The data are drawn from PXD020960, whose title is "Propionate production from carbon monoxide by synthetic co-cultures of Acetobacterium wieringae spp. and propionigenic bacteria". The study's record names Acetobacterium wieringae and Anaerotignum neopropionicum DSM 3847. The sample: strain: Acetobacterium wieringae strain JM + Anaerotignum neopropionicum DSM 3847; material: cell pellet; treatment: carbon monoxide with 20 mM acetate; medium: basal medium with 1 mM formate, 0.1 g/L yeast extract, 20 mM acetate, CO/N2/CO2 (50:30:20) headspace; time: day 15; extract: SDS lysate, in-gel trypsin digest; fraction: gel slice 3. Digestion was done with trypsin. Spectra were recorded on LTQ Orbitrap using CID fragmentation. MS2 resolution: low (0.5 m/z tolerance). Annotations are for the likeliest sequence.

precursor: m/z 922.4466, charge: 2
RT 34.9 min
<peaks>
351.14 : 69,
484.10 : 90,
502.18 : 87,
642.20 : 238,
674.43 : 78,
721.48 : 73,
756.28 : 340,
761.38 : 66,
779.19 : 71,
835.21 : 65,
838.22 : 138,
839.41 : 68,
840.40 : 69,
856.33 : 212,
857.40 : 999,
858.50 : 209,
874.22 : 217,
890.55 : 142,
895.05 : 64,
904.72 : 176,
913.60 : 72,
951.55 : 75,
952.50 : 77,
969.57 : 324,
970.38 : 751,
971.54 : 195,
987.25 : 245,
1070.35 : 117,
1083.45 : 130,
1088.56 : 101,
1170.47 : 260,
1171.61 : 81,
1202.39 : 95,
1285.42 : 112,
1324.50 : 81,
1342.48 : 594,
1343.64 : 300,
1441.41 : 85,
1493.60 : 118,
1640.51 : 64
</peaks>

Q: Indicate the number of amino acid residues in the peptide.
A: 18 amino acid residues.

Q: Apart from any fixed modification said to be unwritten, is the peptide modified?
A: Yes. Modification(s): oxidation on M15.

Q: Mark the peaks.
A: 351.14 is y3+, 642.20 is y6+, 756.28 is y7+, 857.40 is y8+, 970.38 is y9+, 1083.45 is y10+, 1170.47 is y11+, 1285.42 is y12+, 1342.48 is y13+, 1441.41 is y14+, 721.48 is y14++, 779.19 is y15++, 835.21 is y16++, 502.18 is b5+, 761.38 is b8+, 874.22 is b9+, 987.25 is b10+, 1088.56 is b11+, 1202.39 is b12+, 1493.60 is b15+, 1640.51 is b16+, 840.40 is y8-NH3+, 952.50 is y9-H2O+, 1324.50 is y13-H2O+, 484.10 is b5-H2O+, 856.33 is b9-H2O+, 1070.35 is b11-H2O+, 913.60 is p-H2O++, 858.50 is y8+ iso1, 971.54 is y9+ iso1, 1171.61 is y11+ iso1, 1343.64 is y13+ iso1

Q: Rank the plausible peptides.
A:
1) SSIDVGDSIITNSGM[+15.9949]FGK	almost certain

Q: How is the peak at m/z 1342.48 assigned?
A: m/z 1342.48 is identified as y13+, representing the last 13 residues (GDSIITNSGMFGK), charge 1+.